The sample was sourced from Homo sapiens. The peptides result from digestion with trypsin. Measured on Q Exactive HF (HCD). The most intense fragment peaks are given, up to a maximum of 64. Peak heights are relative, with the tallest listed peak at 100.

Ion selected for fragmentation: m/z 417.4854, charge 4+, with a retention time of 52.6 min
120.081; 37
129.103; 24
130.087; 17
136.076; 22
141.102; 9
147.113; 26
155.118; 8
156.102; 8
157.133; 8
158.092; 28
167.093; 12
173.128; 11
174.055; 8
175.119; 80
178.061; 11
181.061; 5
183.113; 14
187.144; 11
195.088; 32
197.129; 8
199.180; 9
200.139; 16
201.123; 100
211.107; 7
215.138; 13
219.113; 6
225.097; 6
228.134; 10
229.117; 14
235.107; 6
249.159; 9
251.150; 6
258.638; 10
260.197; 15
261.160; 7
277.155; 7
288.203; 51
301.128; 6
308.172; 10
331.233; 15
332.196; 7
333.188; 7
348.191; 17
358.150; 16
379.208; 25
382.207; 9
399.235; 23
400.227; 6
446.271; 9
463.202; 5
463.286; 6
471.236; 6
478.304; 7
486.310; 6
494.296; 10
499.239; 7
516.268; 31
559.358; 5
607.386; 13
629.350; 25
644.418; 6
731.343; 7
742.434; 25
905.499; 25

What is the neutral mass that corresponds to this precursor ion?
By the relation M = (m/z − 1.00728) × 4, M is 1665.912 Da.

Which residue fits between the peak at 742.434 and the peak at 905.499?
They sit 163.065 apart, and that matches tyrosine (Y) (residue mass 163.063).

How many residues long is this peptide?
Residues: 14.

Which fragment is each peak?
- 120.081: Imm-F
- 136.076: Imm-Y
- 158.092: y(1)-NH3+
- 175.119: y(1)+
- 200.139: a(2)+
- 211.107: b(2)-NH3+
- 228.134: b(2)+
- 258.638: y(4)++
- 308.172: int LGH
- 348.191: y(8)+++
- 358.150: int GHY
- 379.208: y(3)+
- 471.236: int LGHY
- 499.239: y(4)-NH3+
- 516.268: y(4)+
- 629.350: y(5)+
- 742.434: y(6)+
- 905.499: y(7)+

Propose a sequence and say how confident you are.
VQNLLGHYLIHGFR, confident, 99%

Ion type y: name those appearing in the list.
y1, y3, y4, y5, y6, y7 and y8.

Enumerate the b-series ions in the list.
b2.